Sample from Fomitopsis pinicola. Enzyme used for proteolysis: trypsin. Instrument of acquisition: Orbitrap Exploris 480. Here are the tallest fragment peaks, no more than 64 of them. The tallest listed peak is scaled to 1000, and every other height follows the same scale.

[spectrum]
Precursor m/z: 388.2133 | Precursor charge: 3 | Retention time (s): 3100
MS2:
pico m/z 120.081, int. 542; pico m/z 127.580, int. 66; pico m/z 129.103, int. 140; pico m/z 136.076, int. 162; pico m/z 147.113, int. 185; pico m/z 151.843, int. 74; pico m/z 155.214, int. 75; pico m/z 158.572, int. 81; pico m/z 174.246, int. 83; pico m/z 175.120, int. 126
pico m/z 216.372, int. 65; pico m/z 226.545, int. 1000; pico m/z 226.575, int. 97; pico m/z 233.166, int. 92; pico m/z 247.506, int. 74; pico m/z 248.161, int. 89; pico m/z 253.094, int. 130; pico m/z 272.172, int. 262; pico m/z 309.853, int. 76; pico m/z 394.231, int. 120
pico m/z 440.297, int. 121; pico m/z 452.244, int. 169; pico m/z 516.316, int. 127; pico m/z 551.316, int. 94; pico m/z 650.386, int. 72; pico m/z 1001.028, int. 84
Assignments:
| m/z | ion |
|---|---|
| 147.113 | y1 +K |
| 248.161 | y2 +T |
| 452.244 | y4 +GF |
| 551.316 | y5 +V |
| 650.386 | y6 +V |
| 394.231 | y7^2 +H |
| 129.103 | y1-18 |
| 233.166 | a2 |
| 120.081 | F immonium |
Potential peptides: {"LFDHVVGFTK": "very strong"}
Formula: C56H83N13O14
Theoretical neutral mass: 1161.6182 Da
Error: -0.1 ppm
Explained intensity: 36%
Cleavages seen: 6 of 9
Precursor neutral mass: 1161.618 Da